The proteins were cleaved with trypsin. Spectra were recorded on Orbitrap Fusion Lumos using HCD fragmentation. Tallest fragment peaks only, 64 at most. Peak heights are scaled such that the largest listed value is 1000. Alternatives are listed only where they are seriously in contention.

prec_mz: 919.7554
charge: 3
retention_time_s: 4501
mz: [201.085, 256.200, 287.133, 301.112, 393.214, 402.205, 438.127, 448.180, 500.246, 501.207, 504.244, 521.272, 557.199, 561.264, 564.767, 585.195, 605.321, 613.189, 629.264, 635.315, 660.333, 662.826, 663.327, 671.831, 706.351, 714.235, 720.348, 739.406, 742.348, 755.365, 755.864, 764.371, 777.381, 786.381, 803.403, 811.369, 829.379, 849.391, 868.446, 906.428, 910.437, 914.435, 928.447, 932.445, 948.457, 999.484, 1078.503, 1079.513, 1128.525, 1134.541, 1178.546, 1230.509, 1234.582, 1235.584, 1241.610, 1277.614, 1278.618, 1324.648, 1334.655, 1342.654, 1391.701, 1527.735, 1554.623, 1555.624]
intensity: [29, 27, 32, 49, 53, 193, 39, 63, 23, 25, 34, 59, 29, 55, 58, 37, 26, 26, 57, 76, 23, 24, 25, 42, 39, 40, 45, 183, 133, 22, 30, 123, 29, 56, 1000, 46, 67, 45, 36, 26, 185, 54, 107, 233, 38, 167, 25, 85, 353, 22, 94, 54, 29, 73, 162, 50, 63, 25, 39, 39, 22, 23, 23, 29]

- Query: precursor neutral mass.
  Take the m/z, subtract 1.00728, multiply what remains by 3, and you get 2756.244 Da.

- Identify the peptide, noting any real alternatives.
  AYHEQLSVAEITNAC[+47.9847]FEPANQM[+15.9949]VK [highly likely]

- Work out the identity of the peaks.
  201.085 is AE internal, 287.133 is TNA internal, 393.214 is y3, 402.205 is y7 2+, 438.127 is TNAC[+47.9847] internal, 500.246 is b9 2+, 501.207 is b4, 504.244 is y4-NH3, 521.272 is y4, 564.767 is b10 2+, 629.264 is b5, 635.315 is y5, 662.826 is b12-H2O 2+, 663.327 is b12-H2O 2+ M+1, 671.831 is b12 2+, 706.351 is y6, 739.406 is y7-CH4SO, 742.348 is b6, 755.365 is b14-H2O 2+, 755.864 is b14-NH3 2+, 764.371 is b14 2+, 786.381 is y7-NH3, 803.403 is y7, 811.369 is b7-H2O, 829.379 is b7, 868.446 is y8-CH4SO, 910.437 is b8-H2O, 914.435 is y8-H2O, 928.447 is b8, 932.445 is y8, 999.484 is b9, 1079.513 is y9, 1128.525 is b10, 1230.509 is y10, 1241.610 is b11, 1324.648 is b12-H2O, 1342.654 is b12, 1527.735 is b14